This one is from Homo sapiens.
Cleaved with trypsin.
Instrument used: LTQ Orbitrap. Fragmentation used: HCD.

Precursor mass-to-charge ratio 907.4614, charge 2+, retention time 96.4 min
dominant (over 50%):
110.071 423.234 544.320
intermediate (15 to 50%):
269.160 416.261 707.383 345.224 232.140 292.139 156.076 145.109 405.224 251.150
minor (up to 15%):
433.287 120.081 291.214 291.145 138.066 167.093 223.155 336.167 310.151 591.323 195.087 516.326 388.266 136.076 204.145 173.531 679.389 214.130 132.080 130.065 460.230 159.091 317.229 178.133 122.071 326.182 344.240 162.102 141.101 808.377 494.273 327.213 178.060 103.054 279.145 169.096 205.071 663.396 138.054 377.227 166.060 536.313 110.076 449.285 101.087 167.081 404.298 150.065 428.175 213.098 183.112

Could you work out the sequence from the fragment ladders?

The precursor sits at m/z 907.4614 with charge 2+, so the neutral mass is 1812.908 Da.

The y ladder begins at 19.018 (water plus a proton) and is read from the C-terminus:
y2 269.160: +250.142 = a gap (could be H + L/I, in either order)
y3 326.182: +57.022 = G
y4 423.234: +97.052 = P
y5 494.273: +71.039 = A
y6 591.323: +97.050 = P
y8 808.377: +217.054 = a gap (could be C(+57.02) + G, in either order)
Final y -> MH+: 1005.54 = residues not identified by this step

Starting from a proton (1.007), the b series reads from the N-terminus:
b1 232.140: +231.133 = S with the terminal +144.10
b2 345.224: +113.084 = L/I
b3 416.261: +71.037 = A
b4 544.320: +128.059 = Q
b5 707.383: +163.063 = Y

Given the precursor mass, the b ion at 707.383 and the y ion at 808.377 break bonds that are 299.16 apart: a gap (could be L/I + W, in either order)

That gives (+144.10)-SLAQY(299.16 Da)(217.054 Da)PAPG(250.142 Da); these steps do not settle the rest. I and L are not distinguished.

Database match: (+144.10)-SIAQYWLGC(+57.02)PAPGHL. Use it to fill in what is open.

WL weighs 299.163, for the gap of 299.16.
GC(+57.02) weighs 217.052, for the gap of 217.054.
HL weighs 250.143, for the gap of 250.142.
Total: 1812.910 Da calculated, 1812.908 Da from the precursor.

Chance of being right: 99%
Interpreted peaks: 110.071 imm. H; 136.076 imm. Y; 141.101 int(PA-CO); 145.109 tag ion; 159.091 imm. W; 167.093 int(GH-CO); 169.096 int(PA); 195.087 int(GH); 204.145 a1+; 232.140 b1+; 251.150 y2-H2O+; 269.160 y2+; 292.139 int(PGH); 317.229 a2+; 326.182 y3+; 327.213 b2-H2O+; 345.224 b2+; 388.266 a3+; 405.224 y4-H2O+; 416.261 b3+; 423.234 y4+; 460.230 int(PAPGH); 494.273 y5+; 516.326 a4+; 544.320 b4+; 591.323 y6+; 679.389 a5+; 707.383 b5+; 808.377 y8+